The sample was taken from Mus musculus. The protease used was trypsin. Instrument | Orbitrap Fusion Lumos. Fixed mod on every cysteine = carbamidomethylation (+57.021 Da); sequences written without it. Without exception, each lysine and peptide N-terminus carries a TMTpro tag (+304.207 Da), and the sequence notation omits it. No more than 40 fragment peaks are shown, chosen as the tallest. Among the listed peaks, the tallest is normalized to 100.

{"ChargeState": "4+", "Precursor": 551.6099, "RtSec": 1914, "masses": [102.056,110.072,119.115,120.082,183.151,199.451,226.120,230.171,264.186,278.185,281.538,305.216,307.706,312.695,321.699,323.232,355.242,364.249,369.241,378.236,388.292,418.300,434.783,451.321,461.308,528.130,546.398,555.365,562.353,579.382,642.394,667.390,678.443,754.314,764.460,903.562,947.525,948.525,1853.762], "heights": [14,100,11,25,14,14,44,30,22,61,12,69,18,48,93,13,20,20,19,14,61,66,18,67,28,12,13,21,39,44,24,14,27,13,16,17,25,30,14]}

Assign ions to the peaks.
451.321: y(1); 579.382: y(2); 678.443: y(3); 903.562: y(5); 418.300: b(1); 555.365: b(2); 278.185: b(2)++; 642.394: b(3); 321.699: b(3)++; 378.236: b(4)++; 434.783: b(5)++; 562.353: y(2)-NH3; 312.695: b(3)-H2O++; 369.241: b(4)-H2O++; 226.120: int PQ; 546.398: int LK; 110.072: immonium H; 305.216: cleaved tag

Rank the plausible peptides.
LHSILKPQVQK
P(correct): 99%

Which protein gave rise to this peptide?
Synaptojanin-1 (Synj1, Q8CHC4), residues 347 to 357.

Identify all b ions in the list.
b1, b2, b3, b4 and b5.

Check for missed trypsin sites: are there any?
None were missed.